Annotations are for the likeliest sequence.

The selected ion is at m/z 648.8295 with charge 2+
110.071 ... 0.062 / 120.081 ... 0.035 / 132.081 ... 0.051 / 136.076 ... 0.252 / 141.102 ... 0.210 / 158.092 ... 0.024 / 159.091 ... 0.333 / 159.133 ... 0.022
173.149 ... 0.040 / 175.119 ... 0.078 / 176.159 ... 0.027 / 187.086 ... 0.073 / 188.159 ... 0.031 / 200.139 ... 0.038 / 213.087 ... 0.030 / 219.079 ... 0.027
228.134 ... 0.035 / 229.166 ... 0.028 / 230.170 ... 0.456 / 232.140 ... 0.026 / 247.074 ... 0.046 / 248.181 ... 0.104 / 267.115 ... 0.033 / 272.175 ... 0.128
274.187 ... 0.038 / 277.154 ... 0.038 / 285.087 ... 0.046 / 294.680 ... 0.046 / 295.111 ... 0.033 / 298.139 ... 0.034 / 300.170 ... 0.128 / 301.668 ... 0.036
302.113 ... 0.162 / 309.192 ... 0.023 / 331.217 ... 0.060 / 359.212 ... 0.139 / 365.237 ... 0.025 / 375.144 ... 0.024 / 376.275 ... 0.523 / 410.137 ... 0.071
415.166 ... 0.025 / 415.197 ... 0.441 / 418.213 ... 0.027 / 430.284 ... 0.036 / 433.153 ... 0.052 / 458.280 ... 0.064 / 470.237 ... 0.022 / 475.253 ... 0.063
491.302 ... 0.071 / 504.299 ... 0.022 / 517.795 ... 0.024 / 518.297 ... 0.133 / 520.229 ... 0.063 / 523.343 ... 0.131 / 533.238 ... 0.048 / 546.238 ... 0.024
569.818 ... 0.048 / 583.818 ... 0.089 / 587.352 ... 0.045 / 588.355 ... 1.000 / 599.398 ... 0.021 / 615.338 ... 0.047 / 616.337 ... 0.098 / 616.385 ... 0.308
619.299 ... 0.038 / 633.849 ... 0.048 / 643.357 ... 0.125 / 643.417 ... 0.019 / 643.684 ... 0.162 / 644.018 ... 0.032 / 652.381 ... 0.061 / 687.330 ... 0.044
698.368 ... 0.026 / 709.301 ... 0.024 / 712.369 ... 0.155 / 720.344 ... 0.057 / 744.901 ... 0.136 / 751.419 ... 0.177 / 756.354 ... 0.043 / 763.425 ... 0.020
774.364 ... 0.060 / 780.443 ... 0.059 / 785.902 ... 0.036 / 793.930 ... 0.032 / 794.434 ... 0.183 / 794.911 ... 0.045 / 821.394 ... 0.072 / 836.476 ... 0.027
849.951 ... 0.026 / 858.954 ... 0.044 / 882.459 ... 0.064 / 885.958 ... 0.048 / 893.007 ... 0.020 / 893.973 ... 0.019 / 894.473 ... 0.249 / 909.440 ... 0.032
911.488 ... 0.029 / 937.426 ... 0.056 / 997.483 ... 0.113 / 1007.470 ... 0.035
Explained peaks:
136.08 → imm Y
159.09 → imm W
230.17 → intact tag
272.18 → a(2)
300.17 → b(2)
376.28 → y(1)
410.14 → internal DMY
415.20 → b(3)
433.15 → internal WDM
491.30 → y(2)
546.24 → b(4)
588.36 → y(3)
709.30 → b(5)
751.42 → y(4)
882.46 → y(5)
997.48 → y(6)
Best candidate: LWDMYPDK[TMT6plex], probability 99%
Modified residues: a TMT 6/10/11-plex tag on K8; Monoisotopic mass: 1295.6423 Da; Mass error: +1.7 ppm; Intensity explained: 43%; From protein: Hydantoinase/oxoprolinase family protein (DQK91_07340, A0A6P1ZMB1); Protein's organism: Oceanidesulfovibrio marinus; Residues whose order the peaks leave open: L1-W2

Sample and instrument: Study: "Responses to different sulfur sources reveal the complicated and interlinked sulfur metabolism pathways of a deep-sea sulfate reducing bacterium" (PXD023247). The sample was obtained from Oceanidesulfovibrio marinus. Recorded for this sample: run type: fraction series; strain: CS1; material: cells. Protein cleavage by trypsin. The mass spectrometer used was Q Exactive Plus, with HCD as the fragmentation method.